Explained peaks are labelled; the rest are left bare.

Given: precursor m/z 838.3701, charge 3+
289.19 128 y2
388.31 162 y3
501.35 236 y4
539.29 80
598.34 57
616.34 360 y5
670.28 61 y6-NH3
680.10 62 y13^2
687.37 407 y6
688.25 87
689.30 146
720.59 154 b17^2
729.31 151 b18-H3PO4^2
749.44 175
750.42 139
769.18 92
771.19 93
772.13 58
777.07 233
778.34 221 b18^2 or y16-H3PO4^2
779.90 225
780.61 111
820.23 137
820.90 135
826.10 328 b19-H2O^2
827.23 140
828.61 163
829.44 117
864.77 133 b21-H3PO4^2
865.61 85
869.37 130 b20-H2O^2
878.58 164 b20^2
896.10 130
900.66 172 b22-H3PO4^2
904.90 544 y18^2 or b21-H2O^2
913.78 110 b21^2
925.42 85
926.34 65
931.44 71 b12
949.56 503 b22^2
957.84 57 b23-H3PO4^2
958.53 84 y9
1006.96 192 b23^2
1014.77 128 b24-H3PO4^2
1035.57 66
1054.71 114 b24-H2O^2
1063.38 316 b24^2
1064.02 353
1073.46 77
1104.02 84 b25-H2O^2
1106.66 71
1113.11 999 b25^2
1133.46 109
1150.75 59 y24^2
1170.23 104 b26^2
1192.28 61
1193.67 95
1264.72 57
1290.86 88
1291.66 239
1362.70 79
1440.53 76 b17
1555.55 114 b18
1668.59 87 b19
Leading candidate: GGVGGSGSM(+15.99)GPAGS(+79.97)GDLDISAADIVNR 60%; or GGVGGS(+79.97)GSM(+15.99)GPAGSGDLDISAADIVNR 20%; or GGVGGSGS(+79.97)M(+15.99)GPAGSGDLDISAADIVNR 15%
Too few site-determining ions to place the modification firmly.

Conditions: Sample details: organism: Chlamydomonas reinhardtii; material: cells; genotype: wild type; medium: photoautotrophic, nitrogen-deficient, air with 5% CO2. Protease used: trypsin. Which instrument? LTQ Orbitrap. The fragment scans are low resolution (about ±0.5 m/z).